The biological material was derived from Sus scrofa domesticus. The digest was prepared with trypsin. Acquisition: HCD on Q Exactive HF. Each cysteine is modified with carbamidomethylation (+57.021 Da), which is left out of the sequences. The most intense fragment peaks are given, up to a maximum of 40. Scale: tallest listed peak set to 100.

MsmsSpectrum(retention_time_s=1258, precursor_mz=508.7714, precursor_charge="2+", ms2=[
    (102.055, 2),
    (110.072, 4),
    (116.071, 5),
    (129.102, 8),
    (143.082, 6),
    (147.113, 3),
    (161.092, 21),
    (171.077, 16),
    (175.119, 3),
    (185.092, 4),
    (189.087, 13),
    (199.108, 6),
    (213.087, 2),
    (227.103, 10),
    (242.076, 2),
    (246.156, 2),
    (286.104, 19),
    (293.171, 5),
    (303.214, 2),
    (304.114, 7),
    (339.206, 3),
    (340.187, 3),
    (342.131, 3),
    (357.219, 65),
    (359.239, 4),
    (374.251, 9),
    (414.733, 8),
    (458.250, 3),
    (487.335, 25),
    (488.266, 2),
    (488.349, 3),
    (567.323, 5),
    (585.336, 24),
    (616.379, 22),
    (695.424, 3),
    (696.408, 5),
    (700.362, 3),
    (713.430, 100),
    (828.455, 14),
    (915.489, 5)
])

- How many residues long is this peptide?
  Peptide length = 9 residues.

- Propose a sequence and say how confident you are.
  TSDPELARK (0.99)

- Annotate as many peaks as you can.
  m/z 102.055: E immonium
m/z 129.102: y1-H2O
m/z 147.113: y1
m/z 161.092: a2
m/z 171.077: b2-H2O
m/z 185.092: internal DP-CO
m/z 189.087: b2
m/z 199.108: internal PE-CO
m/z 213.087: internal DP
m/z 227.103: internal PE
m/z 286.104: b3-H2O
m/z 303.214: y2
m/z 304.114: b3
m/z 340.187: internal PEL
m/z 342.131: internal DPE
m/z 357.219: y6²⁺
m/z 374.251: y3
m/z 414.733: y7²⁺
m/z 458.250: y8²⁺
m/z 487.335: y4
m/z 567.323: internal PELAR
m/z 616.379: y5
m/z 695.424: y6-H2O
m/z 696.408: y6-NH3
m/z 713.430: y6
m/z 828.455: y7
m/z 915.489: y8

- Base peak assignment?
  Ion y6 is the peak at m/z 713.430: the last 6 residues (PELARK), charge 1+.